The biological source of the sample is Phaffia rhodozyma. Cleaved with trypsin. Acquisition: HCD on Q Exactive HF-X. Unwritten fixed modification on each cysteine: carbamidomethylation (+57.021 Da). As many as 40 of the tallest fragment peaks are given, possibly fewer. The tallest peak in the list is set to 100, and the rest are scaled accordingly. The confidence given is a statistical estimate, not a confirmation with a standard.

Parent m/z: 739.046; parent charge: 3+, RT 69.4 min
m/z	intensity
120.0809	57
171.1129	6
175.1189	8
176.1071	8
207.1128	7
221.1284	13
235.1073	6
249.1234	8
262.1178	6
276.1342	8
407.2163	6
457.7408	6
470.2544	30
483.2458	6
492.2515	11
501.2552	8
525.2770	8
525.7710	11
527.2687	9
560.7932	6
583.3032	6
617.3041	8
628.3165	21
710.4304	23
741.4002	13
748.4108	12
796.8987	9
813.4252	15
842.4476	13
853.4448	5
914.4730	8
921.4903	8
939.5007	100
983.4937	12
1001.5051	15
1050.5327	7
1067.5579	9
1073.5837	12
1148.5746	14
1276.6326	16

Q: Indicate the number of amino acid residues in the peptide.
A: Peptide length = 19 residues.

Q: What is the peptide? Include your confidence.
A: TPFRDPVTSFQPTLTSHQR
Probability correct: 99%
Alternatives: n/a

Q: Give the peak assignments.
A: 175.1189 (y1 +R), 527.2687 (y4 +SHQ), 628.3165 (y5 +T), 741.4002 (y6 +L), 842.4476 (y7 +T), 939.5007 (y8 +P), 470.2544 (y8²⁺), 1067.5579 (y9 +Q), 617.3041 (b5), 813.4252 (b7 +PV), 407.2163 (b7²⁺), 914.4730 (b8 +T), 457.7408 (b8²⁺), 1001.5051 (b9 +S), 501.2552 (b9²⁺), 1148.5746 (b10 +F), 1276.6326 (b11 +Q), 921.4903 (y8-H2O), 1050.5327 (y9-NH3), 525.2770 (y9-H2O²⁺), 525.7710 (y9-NH3²⁺), 983.4937 (b9-H2O), 492.2515 (b9-H2O²⁺), 171.1129 (a2), 207.1128 (internal SF-CO), 235.1073 (internal SF), 276.1342 (internal FQ), 120.0809 (Imm-F)

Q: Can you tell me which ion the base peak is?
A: The annotation at m/z 939.5007 is y8, which stands for the last 8 residues (PTLTSHQR), charge 1+.

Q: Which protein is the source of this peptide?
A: Negative regulator of Ofd1/Enhancer of translation termination 1 (A0A0F7SUA6), residues 359 to 377.